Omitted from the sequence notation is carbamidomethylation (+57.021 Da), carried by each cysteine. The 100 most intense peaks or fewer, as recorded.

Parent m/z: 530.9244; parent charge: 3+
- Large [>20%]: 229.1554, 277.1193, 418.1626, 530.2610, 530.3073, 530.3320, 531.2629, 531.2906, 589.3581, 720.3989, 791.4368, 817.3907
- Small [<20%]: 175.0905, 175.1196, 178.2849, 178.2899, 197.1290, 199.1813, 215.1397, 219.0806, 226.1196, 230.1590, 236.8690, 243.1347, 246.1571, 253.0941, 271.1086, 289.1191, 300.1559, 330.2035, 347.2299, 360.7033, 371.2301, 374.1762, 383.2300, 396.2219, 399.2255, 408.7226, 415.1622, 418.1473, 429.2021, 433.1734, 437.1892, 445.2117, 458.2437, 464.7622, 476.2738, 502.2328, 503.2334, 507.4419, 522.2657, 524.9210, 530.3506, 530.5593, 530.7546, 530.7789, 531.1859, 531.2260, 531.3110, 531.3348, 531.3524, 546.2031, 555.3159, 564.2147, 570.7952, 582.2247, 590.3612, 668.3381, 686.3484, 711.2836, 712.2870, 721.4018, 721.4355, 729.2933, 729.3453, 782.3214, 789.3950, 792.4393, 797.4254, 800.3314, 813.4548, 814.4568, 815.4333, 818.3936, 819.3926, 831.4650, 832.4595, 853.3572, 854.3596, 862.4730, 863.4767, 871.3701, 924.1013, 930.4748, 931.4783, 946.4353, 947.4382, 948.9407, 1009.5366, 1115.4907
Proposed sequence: ESFSMFAAMLESLK
Confidence: 99%
Mods: none
Calculated monoisotopic mass: 1589.7470 Da
Precursor error: +2.8 ppm
Bond coverage: 8 of 13
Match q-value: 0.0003
Source protein: Protein translocase subunit SecA (secA, Q8X996)
Position in protein: 806-819
Species: Escherichia coli
Precursor neutral mass: 1589.751 Da
Order taken from the database: E1-S4, S12-K14
Interpreted peaks: 347.2299 = y3 +SLK, 476.2738 = y4 +E, 589.3581 = y5 +L, 720.3989 = y6 +M, 360.7033 = y6^2, 791.4368 = y7 +A, 396.2219 = y7^2, 862.4730 = y8 +A, 1009.5366 = y9 +F, 570.7952 = y10^2 +M, 582.2247 = b5, 729.2933 = b6 +F, 800.3314 = b7 +A, 871.3701 = b8 +A, 1115.4907 = b10 +ML, 330.2035 = y3-17, 433.1734 = b4-18, 564.2147 = b5-18, 711.2836 = b6-18, 782.3214 = b7-18, 853.3572 = b8-18, 524.9210 = precursor-18^3, 374.1762 = internal MLE, 437.1892 = internal SMFA, 445.2117 = internal AMLE, 590.3612 = y5 M+1, 712.2870 = b6-18 M+1, 721.4018 = y6 M+1, 792.4393 = y7 M+1, 854.3596 = b8-18 M+1, 863.4767 = y8 M+1

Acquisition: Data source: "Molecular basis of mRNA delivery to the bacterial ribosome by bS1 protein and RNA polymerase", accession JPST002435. Sample source (organism): Escherichia coli. Whole-cell cross-linking of E. coli, RpoB pull-down, digestion, peptide size-exclusion chromatography fractionation; LC-MS/MS on Orbitrap Fusion Lumos. Experimental condition: fraction: peptide SEC fraction 10. The digestion used trypsin. The peptide ions were fragmented by HCD; the mass spectrometer was Orbitrap Fusion Lumos.